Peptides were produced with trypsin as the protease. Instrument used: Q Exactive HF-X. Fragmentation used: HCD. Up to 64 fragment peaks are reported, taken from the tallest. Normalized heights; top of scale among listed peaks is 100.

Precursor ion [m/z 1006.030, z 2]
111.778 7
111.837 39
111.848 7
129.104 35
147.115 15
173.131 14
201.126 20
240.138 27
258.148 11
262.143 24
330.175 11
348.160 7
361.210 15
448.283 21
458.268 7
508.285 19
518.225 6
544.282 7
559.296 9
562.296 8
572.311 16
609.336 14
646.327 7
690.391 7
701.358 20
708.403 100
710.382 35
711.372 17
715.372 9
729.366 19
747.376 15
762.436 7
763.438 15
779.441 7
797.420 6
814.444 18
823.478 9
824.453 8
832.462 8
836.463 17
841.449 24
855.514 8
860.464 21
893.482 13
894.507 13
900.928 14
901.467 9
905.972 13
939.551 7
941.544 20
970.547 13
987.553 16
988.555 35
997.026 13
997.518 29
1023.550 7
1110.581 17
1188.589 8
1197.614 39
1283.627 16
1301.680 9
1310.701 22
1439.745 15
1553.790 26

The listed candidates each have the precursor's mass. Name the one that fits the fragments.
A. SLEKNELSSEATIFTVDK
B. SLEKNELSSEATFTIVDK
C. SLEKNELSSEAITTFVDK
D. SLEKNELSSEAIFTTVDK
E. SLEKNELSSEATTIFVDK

C

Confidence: 99%
Labelled peaks: y_1-H2O (129.104) | y_1 (147.115) | a_2 (173.131) | b_2 (201.126) | int(EK-H2O) (240.138) | int(EK) (258.148) | y_2 (262.143) | b_3 (330.175) | y_3 (361.210) | b_4 (458.268) | y_4 (508.285) | b_5 (572.311) | y_5 (609.336) | b_6 (701.358) | y_6 (710.382) | y_13-H2O^2+ (711.372) | b_7-NH3 (797.420) | b_7 (814.444) | y_15^2+ (841.449) | y_8 (894.507) | b_8 (901.467) | y_16^2+ (905.972) | prec-H2O^2+ (997.026) | prec-NH3^2+ (997.518) | y_9 (1023.550) | y_10 (1110.581) | b_11 (1188.589) | y_11 (1197.614) | b_12 (1301.680) | y_12 (1310.701) | y_13 (1439.745) | y_14 (1553.790)